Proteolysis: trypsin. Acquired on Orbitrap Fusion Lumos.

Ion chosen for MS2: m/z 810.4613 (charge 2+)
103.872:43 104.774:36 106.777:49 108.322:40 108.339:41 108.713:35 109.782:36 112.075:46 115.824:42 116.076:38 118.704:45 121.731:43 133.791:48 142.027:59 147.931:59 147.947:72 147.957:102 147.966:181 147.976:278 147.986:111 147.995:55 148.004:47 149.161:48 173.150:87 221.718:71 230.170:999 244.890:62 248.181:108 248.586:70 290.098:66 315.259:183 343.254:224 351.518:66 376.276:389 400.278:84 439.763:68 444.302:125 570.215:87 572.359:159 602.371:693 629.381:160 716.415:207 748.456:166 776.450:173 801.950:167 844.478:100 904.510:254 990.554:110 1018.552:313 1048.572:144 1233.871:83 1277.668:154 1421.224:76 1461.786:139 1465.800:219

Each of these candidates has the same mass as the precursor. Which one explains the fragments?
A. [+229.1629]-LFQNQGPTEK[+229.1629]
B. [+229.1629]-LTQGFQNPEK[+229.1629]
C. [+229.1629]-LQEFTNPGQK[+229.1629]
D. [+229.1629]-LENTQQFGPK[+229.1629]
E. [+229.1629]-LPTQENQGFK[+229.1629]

[+229.1629]-LTQGFQNPEK[+229.1629] (B). Per candidate, the matched b and y ions number 3 for A, 13 for B, 3 for C, 3 for D and 3 for E.

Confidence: 0.99
Interpreted peaks:
376.28 y1
602.37 y3
716.42 y4
844.48 y5
1048.57 y7
1277.67 y9
343.25 b1
444.30 b2
572.36 b3
629.38 b4
776.45 b5
904.51 b6
1018.55 b7
315.26 a1
748.46 a5
990.55 a7
801.95 precursor-NH3++
230.17 intact tag